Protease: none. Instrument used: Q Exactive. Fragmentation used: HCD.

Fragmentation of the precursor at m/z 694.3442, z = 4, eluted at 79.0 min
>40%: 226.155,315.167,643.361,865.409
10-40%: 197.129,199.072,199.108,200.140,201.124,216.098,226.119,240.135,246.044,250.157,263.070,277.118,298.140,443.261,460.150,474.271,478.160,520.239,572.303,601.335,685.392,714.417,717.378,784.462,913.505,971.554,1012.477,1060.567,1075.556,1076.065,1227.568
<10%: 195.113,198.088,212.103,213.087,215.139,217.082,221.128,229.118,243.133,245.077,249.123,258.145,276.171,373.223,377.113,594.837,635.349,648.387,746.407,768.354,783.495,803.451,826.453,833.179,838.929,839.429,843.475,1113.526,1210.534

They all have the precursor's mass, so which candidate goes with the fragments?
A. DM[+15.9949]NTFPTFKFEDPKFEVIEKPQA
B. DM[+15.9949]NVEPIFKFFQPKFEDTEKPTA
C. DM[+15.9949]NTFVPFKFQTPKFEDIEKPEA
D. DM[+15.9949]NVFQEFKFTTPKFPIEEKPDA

A fits best. b and y ions with a match: 15 for A, 2 for B, 5 for C and 3 for D.

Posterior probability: 90%
Matched peaks: 643.361 = y11²⁺, 315.167 = y3, 226.155 = int. PK, 263.070 = b2, 685.392 = y6, 199.072 = b2-CH4SO, 1060.567 = y9, 240.135 = int. EK-H2O, 784.462 = y7, 913.505 = y8, 1076.065 = y18²⁺ 13C, 572.303 = y5, 226.119 = int. PQ, 201.124 = int. EV-CO, 717.378 = y18³⁺, 216.098 = int. NT, 443.261 = y4, 460.150 = b4-H2O, 601.335 = int. PKFEV, 277.118 = int. FE, 1075.556 = y18²⁺, 478.160 = b4, 520.239 = int. KFED, 199.108 = int. PT, 474.271 = int. PTFK, 714.417 = int. PKFEVI, 298.140 = y3-NH3, 839.429 = y14²⁺ 13C, 249.123 = int. TF, 258.145 = int. EK, 215.139 = int. IE-CO, 221.128 = int. TF-CO, 198.088 = int. NT-H2O, 213.087 = int. DP, 594.837 = y10²⁺, 229.118 = int. EV, 838.929 = y14²⁺, 217.082 = int. ED-CO, 243.133 = int. IE, 276.171 = int. FK, 377.113 = b3, 373.223 = int. PKF, 245.077 = int. ED